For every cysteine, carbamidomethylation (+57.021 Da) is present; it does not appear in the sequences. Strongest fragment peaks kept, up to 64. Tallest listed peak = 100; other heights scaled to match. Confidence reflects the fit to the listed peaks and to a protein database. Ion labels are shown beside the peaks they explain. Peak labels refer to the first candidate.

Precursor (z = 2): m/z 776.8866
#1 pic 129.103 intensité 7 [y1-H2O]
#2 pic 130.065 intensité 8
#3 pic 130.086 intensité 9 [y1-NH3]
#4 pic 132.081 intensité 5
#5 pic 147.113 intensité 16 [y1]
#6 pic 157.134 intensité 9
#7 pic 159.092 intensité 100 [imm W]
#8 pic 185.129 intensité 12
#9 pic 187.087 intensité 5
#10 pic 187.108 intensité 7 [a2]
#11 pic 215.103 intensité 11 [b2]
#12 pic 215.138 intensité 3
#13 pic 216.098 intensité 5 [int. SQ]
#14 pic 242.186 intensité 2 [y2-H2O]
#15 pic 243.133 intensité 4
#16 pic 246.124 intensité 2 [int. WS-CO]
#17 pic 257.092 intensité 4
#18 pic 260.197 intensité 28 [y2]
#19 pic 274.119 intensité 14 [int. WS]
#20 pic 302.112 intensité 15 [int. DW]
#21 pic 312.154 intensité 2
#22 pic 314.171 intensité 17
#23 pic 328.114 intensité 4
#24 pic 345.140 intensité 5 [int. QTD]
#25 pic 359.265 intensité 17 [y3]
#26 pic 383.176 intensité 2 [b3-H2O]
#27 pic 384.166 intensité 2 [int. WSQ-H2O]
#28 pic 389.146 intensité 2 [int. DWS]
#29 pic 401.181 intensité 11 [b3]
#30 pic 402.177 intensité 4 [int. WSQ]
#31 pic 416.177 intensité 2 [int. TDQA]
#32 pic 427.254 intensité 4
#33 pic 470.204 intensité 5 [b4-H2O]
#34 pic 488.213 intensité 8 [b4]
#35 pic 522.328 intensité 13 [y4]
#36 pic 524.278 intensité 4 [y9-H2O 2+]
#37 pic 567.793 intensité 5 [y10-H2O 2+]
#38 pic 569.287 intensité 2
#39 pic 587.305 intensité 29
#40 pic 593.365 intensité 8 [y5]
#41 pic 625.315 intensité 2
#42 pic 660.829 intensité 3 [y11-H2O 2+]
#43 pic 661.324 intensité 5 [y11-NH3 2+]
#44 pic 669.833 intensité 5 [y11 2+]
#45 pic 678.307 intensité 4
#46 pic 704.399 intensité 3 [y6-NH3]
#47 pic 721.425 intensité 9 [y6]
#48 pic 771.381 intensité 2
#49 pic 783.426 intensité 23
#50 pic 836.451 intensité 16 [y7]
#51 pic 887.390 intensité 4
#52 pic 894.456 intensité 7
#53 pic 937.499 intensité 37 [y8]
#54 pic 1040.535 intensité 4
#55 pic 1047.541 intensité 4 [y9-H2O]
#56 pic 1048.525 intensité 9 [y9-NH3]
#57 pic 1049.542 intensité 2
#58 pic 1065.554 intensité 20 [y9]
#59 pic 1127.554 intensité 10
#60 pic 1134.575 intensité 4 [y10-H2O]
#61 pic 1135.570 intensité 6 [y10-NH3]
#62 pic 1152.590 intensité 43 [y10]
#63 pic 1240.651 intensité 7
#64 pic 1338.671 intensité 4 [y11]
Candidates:
1. VDWSQTDQAYVLK (0.99)
PTMs: none
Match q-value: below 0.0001
Measured neutral mass: 1551.759 Da
Order taken from the database: V1-D2

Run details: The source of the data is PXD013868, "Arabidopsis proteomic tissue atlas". Species: Arabidopsis thaliana. Conditions of this sample: strain: Columbia-0; genotype: wild type. The proteins underwent trypsin digestion. Spectra were acquired by HCD fragmentation; the instrument was Q Exactive HF.